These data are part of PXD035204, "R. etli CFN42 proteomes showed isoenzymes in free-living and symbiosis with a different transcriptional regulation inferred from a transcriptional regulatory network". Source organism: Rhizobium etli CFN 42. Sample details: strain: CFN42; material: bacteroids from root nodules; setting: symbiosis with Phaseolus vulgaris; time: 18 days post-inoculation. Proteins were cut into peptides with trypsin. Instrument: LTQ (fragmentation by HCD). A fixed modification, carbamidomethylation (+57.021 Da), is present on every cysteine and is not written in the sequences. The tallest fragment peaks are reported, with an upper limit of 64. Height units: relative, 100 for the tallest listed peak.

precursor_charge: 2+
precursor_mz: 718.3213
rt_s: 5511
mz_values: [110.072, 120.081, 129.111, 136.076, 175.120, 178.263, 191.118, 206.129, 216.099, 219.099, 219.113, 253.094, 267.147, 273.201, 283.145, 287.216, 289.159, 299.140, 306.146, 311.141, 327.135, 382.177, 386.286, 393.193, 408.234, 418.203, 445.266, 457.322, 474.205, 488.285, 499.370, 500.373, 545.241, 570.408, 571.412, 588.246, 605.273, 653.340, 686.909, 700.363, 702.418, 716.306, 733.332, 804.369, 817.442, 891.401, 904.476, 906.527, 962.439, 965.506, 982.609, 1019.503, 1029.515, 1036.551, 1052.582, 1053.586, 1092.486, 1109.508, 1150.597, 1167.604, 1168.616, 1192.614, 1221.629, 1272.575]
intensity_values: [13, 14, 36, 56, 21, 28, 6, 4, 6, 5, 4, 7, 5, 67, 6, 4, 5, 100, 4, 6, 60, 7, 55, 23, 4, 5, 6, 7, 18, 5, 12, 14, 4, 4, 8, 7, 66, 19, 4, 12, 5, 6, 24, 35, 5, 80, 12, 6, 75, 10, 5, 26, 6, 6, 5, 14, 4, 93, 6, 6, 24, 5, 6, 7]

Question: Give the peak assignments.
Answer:
imm F 120.081
imm Y 136.076
y1 175.120
internal FA-CO 191.118
internal FA 219.113
internal YF-CO 283.145
a2 299.140
internal FAS 306.146
internal YF 311.141
b2 327.135
internal YFA 382.177
y3 393.193
b3 474.205
b4 545.241
y5-NH3 588.246
y5 605.273
y6-NH3 716.306
y6 733.332
y7 804.369
y8 891.401
y9 962.439
y10-NH3 1092.486
y10 1109.508
y11 1272.575

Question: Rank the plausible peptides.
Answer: YYFASAQPDSMR
Assignment confidence: almost certain
Alternatives: -

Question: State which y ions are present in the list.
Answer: y1, y3, y5, y6, y7, y8, y9, y10 and y11.

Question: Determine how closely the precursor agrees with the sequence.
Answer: From the calculated m/z, 718.3192, an error of +3.0 ppm follows.

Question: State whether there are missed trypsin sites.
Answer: It has none.

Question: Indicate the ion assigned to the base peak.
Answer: You are looking at a2 at m/z 299.140, which corresponds to the first 2 residues (YY), charge 1+, minus CO.